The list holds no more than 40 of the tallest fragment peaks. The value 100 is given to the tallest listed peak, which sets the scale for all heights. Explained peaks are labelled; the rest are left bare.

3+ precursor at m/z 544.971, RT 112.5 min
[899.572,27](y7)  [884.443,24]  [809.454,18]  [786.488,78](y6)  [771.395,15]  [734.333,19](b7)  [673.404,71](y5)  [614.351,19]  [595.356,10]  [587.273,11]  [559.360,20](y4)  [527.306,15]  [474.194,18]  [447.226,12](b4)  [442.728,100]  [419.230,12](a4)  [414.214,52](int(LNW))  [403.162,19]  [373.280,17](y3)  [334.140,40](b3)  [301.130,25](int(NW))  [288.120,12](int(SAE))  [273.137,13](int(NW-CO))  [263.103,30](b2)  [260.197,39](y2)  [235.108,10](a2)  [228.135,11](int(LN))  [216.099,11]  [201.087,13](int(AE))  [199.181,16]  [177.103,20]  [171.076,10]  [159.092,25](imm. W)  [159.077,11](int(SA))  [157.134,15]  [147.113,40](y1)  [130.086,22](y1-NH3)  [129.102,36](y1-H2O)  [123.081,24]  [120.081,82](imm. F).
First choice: FDAISAELLNWILK
Certainty: 0.99
Also possible: nothing close
Mods: none
Calculated monoisotopic mass: 1631.8923 Da
From protein: Utrophin (UTRN, P46939)
Taxon: Homo sapiens
Observed mass: 1631.891 Da

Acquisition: The biological material was derived from Homo sapiens. Digestion of the proteins employed trypsin. Tandem mass spectra were obtained by HCD.